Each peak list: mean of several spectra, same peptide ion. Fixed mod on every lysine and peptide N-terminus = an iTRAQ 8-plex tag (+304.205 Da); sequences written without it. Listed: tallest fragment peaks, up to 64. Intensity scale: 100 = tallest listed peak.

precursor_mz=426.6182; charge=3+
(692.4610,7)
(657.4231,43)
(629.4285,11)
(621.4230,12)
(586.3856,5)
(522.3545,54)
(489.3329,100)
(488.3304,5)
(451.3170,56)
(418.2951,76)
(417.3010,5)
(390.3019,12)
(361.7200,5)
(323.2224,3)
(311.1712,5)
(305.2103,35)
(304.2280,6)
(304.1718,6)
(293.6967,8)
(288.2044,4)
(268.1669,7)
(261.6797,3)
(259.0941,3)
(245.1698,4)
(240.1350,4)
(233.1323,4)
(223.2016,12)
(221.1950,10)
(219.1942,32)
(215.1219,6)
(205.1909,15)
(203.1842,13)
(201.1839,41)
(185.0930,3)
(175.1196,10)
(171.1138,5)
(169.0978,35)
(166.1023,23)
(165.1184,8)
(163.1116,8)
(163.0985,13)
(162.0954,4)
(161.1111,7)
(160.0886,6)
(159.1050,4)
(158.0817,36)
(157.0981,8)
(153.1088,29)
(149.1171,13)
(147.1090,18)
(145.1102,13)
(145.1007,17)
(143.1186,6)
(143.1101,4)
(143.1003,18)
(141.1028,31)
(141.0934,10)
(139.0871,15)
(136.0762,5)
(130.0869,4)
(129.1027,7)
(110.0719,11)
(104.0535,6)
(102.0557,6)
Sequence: IAPAVAK - near certain
PTMs: only the fixed ones
Elemental formula: C45[13C]14H104N14[15N]2O14
Backbone bonds with an ion: 6 of 6
Stretches of unproven order: none
Peaks accounted for:
y1 451.3170
y2 522.3545
y2^2 261.6797
y3 621.4230
y4 692.4610
b1 418.2951
b2 489.3329
b3 586.3856
b4 657.4231
a1 390.3019
a4 629.4285
APA internal 240.1350
PAV internal 268.1669
whole tag 305.2103

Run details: Source species: Escherichia coli. MS/MS fragmentation: HCD.